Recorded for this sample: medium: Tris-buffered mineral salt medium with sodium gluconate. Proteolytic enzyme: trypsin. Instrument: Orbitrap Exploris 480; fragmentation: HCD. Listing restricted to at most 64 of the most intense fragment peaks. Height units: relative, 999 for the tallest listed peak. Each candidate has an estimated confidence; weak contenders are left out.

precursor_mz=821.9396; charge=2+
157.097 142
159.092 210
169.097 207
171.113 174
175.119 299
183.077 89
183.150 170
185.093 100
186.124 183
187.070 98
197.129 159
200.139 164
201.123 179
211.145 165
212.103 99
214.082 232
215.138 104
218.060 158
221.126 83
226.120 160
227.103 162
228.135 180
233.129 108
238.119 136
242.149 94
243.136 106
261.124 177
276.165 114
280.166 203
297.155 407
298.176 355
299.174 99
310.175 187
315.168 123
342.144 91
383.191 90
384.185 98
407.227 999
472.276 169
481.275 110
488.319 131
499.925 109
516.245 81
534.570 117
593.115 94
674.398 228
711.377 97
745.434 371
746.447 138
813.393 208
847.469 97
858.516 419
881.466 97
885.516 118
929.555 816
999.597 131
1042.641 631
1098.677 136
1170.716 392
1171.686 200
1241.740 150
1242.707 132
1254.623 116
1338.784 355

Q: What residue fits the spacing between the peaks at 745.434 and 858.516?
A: That is a gap of 113.082, so it matches leucine or isoleucine (L/I) (residue mass 113.084).

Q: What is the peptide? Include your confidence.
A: GC(cam)SPAQLALAWVLTR, 99%

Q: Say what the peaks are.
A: 175.12 = y1+, 276.17 = y2+, 488.32 = y4+, 674.40 = y5+, 745.43 = y6+, 858.52 = y7+, 929.56 = y8+, 1042.64 = y9+, 1241.74 = y11+, 1338.78 = y12+, 218.06 = b2+, 1254.62 = b12+, 297.16 = internal PAQ, 384.19 = internal SPAQ, 481.28 = internal PAQLA, 159.09 = imm W